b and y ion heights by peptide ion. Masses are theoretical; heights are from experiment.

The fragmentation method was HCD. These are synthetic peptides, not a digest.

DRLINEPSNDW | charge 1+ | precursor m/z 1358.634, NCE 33
<pre>
272.135	8.0 "b2"
320.124	1.0 "y2"
385.219	6.0 "b3"
434.167	2.0 "y3"
498.303	5.0 "b4"
521.199	2.0 "y4"
612.346	14.0 "b5"
618.252	58.0 "y5"
741.389	73.0 "b6"
747.294	4.0 "y6"
838.442	2.0 "b7"
861.337	2.0 "y7"
925.474	4.0 "b8"
1039.517	17.0 "b9"
1154.544	100.0 "b10"
1243.607	56.0 "y10"
</pre>

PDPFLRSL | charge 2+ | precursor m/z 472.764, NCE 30
<pre>
213.087	36.0 "b2"
366.724	63.0 "y6++"
375.235	3.0 "y3"
424.237	3.0 "y7++"
488.319	13.0 "y4"
635.388	18.0 "y5"
732.440	100.0 "y6"
847.467	14.0 "y7"
</pre>

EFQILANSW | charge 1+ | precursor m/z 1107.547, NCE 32
<pre>
205.097	3.0 "y1"
277.118	7.0 "b2"
292.129	8.0 "y2"
405.177	100.0 "b3"
406.172	4.0 "y3"
477.209	2.0 "y4"
518.261	44.0 "b4"
590.293	3.0 "y5"
631.345	13.0 "b5"
702.382	9.0 "b6"
903.457	2.0 "b8"
</pre>

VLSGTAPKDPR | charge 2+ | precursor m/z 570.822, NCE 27
<pre>
175.119	2.0 "y1"
213.160	2.0 "b2"
272.172	100.0 "y2"
529.298	2.0 "b6"
612.346	2.0 "y5"
869.473	61.0 "b9"
928.485	4.0 "y9"
</pre>

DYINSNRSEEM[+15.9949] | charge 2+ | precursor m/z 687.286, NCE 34
<pre>
166.053	45.0 "y1"
279.098	100.0 "b2"
295.096	9.0 "y2"
392.182	10.0 "b3"
491.698	1.0 "y8++"
506.225	2.0 "b4"
511.170	2.0 "y4"
548.240	2.0 "y9++"
593.257	1.0 "b5"
667.272	6.0 "y5"
781.315	13.0 "y6"
863.401	6.0 "b7"
868.346	35.0 "y7"
950.433	2.0 "b8"
982.389	80.0 "y8"
1079.475	13.0 "b9"
1095.474	18.0 "y9"
1208.518	10.0 "b10"
</pre>

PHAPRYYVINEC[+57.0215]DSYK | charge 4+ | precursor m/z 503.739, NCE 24
<pre>
147.113	4.0 "y1"
235.119	9.0 "b2"
310.176	4.0 "y2"
336.637	4.0 "y5++"
397.208	13.0 "y3"
443.222	16.0 "b7++"
447.563	4.0 "b11+++"
458.179	4.0 "y7++"
492.756	100.0 "b8++"
512.235	33.0 "y4"
549.298	36.0 "b9++"
606.320	35.0 "b10++"
670.841	26.0 "b11++"
672.266	28.0 "y5"
801.308	14.0 "y6"
885.437	3.0 "b7"
915.351	11.0 "y7"
984.505	8.0 "b8"
</pre>

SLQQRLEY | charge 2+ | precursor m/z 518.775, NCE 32
<pre>
182.081	27.0 "y1"
201.123	24.0 "b2"
307.174	3.0 "b5++"
329.182	3.0 "b3"
418.717	4.0 "y6++"
580.309	15.0 "y4"
613.342	15.0 "b5"
708.367	52.0 "y5"
726.426	10.0 "b6"
836.426	100.0 "y6"
855.468	21.0 "b7"
949.510	2.0 "y7"
</pre>

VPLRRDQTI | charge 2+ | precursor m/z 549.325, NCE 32
<pre>
369.224	100.0 "b6++"
433.254	14.3 "b7++"
483.778	14.3 "b8++"
499.791	14.3 "y8++"
</pre>

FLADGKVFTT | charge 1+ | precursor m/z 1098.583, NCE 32
<pre>
221.113	2.0 "y2"
261.160	32.0 "b2"
332.197	11.0 "b3"
447.224	21.0 "b4"
504.245	15.0 "b5"
595.345	7.0 "y5"
632.340	41.0 "b6"
652.366	13.0 "y6"
731.409	100.0 "b7"
767.393	5.0 "y7"
838.430	7.0 "y8"
878.477	34.0 "b8"
951.515	3.0 "y9"
979.525	12.0 "b9"
</pre>

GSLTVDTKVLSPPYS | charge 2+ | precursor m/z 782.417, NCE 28
<pre>
258.145	2.0 "b3"
269.113	2.0 "y2"
359.193	9.0 "b4"
366.166	14.0 "y3"
458.261	3.0 "b5"
463.219	100.0 "y4"
550.251	12.0 "y5"
573.288	2.0 "b6"
599.838	3.0 "b12++"
648.364	2.0 "b13++"
674.336	2.0 "b7"
802.430	2.0 "b8"
890.498	2.0 "y8"
901.499	6.0 "b9"
991.546	3.0 "y9"
1014.583	8.0 "b10"
1101.615	18.0 "b11"
1106.573	9.0 "y10"
1198.668	1.0 "b12"
1205.641	4.0 "y11"
1306.689	2.0 "y12"
</pre>

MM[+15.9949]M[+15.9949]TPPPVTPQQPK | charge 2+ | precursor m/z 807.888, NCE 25
<pre>
147.113	2.0 "y1"
244.166	9.0 "y2"
279.083	12.0 "b2"
426.119	10.0 "b3"
527.166	51.0 "b4"
544.809	19.0 "y10++"
597.336	16.0 "y5"
624.219	1.0 "b5"
668.850	1.0 "y12++"
698.383	8.0 "y6"
742.368	4.0 "y13++"
894.504	4.0 "y8"
917.393	3.0 "b8"
991.557	17.0 "y9"
1018.441	7.0 "b9"
1088.610	100.0 "y10"
1189.658	10.0 "y11"
1336.693	7.0 "y12"
1371.611	3.0 "b12"
</pre>

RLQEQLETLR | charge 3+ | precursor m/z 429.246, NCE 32
<pre>
175.119	59.0 "y1"
195.129	1.0 "y3++"
199.629	3.0 "b3++"
264.150	5.0 "b4++"
270.192	44.0 "b2"
288.203	14.0 "y2"
328.180	1.0 "b5++"
389.251	67.0 "y3"
398.251	59.0 "b3"
518.293	100.0 "y4"
527.294	61.0 "b4"
631.377	56.0 "y5"
655.352	55.0 "b5"
759.436	6.0 "y6"
768.436	6.0 "b6"
888.479	1.0 "y7"
</pre>

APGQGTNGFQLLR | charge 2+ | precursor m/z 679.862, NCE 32
<pre>
169.097	18.0 "b2"
175.119	21.0 "y1"
226.119	8.0 "b3"
288.203	12.0 "y2"
354.177	14.0 "b4"
401.287	12.0 "y3"
411.199	2.0 "b5"
529.346	14.0 "y4"
567.307	3.0 "y10++"
595.817	1.0 "y11++"
644.344	90.0 "y12++"
676.414	10.0 "y5"
683.311	1.0 "b8"
733.436	34.0 "y6"
847.478	33.0 "y7"
948.526	27.0 "y8"
958.438	2.0 "b10"
1005.548	100.0 "y9"
1071.522	2.0 "b11"
1133.606	16.0 "y10"
1190.628	82.0 "y11"
1287.680	3.0 "y12"
</pre>